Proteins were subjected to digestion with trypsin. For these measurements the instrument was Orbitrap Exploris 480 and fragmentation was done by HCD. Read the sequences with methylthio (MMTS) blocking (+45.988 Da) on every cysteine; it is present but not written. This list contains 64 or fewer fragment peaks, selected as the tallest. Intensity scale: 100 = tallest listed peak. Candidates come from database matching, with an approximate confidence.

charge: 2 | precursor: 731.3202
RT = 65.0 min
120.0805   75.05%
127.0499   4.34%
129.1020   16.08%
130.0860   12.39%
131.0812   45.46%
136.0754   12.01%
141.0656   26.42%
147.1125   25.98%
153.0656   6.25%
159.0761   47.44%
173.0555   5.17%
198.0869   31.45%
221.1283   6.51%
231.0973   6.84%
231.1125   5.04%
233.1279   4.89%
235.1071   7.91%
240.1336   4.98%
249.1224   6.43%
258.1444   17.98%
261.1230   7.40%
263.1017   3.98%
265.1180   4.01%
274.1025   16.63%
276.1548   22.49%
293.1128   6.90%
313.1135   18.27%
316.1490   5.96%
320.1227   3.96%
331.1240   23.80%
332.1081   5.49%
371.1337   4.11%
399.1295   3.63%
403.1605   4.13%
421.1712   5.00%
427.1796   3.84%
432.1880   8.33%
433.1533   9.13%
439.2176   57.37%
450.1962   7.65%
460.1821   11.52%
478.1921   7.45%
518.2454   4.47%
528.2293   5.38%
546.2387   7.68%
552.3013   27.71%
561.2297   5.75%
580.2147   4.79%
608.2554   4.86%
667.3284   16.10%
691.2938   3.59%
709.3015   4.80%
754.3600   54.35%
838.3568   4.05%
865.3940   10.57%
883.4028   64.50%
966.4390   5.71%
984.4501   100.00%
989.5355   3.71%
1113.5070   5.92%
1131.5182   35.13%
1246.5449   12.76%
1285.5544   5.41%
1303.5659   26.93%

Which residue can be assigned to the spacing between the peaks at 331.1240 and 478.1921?
The interval measures 147.0681 and matches phenylalanine (F), residue mass 147.0684.

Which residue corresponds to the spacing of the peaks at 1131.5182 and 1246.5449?
The difference is 115.0267, which corresponds to aspartate (D), residue mass 115.0269.

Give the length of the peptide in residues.
The peptide is 13 residues long.

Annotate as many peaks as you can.
120.0805  immonium F
129.1020  y1-H2O
130.0860  y1-NH3
131.0812  a2
136.0754  immonium Y
141.0656  b2-H2O
147.1125  y1
159.0761  b2
173.0555  internal-GD
198.0869  b3-H2O
221.1283  internal-FT-CO
231.0973  internal-TE
231.1125  internal-FT-H2O
235.1071  internal-DF-CO
249.1224  internal-FT
258.1444  y2-H2O
263.1017  internal-DF
265.1180  internal-YE-CO
274.1025  internal-TGD
276.1548  y2
293.1128  internal-YE
313.1135  b4-H2O
316.1490  internal-SDI
320.1227  internal-GDF
331.1240  b4
332.1081  internal-ESD
421.1712  internal-TGDF
433.1533  internal-TESD
439.2176  y3
450.1962  a5
460.1821  b5-H2O
478.1921  b5
552.3013  y4
561.2297  b6-H2O
667.3284  y5
754.3600  y6
865.3940  y7-H2O
883.4028  y7
966.4390  y8-H2O
984.4501  y8
1113.5070  y9-H2O
1131.5182  y9
1246.5449  y10
1285.5544  y11-H2O
1303.5659  y11

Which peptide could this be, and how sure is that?
GTGDFTESDIYEK (high)

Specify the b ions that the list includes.
b2, b4 and b5.

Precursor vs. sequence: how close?
The deviation from the calculated m/z of 731.3226 is -3.3 ppm.